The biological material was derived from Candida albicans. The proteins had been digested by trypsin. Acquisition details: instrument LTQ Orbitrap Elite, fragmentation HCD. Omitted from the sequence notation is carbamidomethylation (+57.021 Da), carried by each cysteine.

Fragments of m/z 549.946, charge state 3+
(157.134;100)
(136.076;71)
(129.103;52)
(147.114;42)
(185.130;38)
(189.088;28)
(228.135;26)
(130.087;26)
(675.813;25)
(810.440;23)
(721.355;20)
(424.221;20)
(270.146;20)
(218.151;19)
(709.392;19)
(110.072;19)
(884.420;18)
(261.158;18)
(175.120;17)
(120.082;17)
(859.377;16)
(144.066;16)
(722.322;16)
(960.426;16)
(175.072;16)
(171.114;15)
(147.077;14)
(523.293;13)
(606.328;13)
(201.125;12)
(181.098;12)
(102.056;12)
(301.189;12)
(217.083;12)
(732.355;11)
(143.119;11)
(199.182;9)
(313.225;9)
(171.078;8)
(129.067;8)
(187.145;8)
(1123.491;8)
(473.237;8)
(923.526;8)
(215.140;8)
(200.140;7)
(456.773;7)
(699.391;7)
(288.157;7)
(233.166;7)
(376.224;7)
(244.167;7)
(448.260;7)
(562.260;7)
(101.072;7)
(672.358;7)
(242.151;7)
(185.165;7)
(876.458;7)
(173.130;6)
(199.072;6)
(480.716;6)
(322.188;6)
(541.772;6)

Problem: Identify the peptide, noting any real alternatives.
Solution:
1) AIIGGLYTHCGESAAK - 0.99

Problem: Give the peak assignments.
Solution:
- y1, 147.11
- y2, 218.15
- y4, 376.22
- y7, 722.32
- y8, 859.38
- y9, 960.43
- y9(2+), 480.72
- y10, 1123.49
- y13(2+), 675.81
- y14(2+), 732.36
- b2, 185.13
- y1-H2O, 129.10
- y1-NH3, 130.09
- y2-H2O, 200.14
- y2-NH3, 201.13
- a2, 157.13
- internal-IG-CO, 143.12
- internal-IG, 171.11
- internal-ES-CO, 189.09
- internal-ES-H2O, 199.07
- internal-ES, 217.08
- internal-IGG, 228.14
- imm. E, 102.06
- imm. H, 110.07
- imm. Y, 136.08